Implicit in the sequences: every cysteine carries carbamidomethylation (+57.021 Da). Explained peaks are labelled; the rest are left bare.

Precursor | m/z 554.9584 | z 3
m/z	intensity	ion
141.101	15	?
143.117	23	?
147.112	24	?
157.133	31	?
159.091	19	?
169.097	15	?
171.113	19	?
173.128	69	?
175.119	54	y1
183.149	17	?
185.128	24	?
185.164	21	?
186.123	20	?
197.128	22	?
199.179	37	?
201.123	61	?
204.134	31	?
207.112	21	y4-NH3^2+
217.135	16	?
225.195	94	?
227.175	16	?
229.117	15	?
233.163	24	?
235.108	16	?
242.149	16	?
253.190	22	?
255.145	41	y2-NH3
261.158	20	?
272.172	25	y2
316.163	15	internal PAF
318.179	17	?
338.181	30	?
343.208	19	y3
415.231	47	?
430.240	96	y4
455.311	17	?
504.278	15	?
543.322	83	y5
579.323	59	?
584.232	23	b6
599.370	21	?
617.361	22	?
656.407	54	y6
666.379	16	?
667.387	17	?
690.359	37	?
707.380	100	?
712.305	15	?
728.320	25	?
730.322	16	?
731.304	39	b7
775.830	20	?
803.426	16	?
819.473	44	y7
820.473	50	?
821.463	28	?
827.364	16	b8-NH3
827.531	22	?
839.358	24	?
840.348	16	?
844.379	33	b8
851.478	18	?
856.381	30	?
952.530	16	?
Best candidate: QDGDPAFLYLLSAPR
Confidence: 0.90
Monoisotopic mass: 1661.8413 Da | Matched intensity: 29% | Bonds covered: 9 of 14 | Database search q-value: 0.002 | Protein match: Sharpin (SHARPIN, Q9H0F6) | Taxon: Homo sapiens | Neutral mass: 1661.853 Da | Order not shown by the fragments: Q1-A6

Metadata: Source organism: Homo sapiens. Recorded for this sample: strain: RPTEC/TERT1; material: renal proximal tubular epithelial cells; genotype: APEX2 only; extract: streptavidin enrichment of biotinylated proteins. Enzymatic digestion was performed using trypsin. Analysis was carried out on Q Exactive.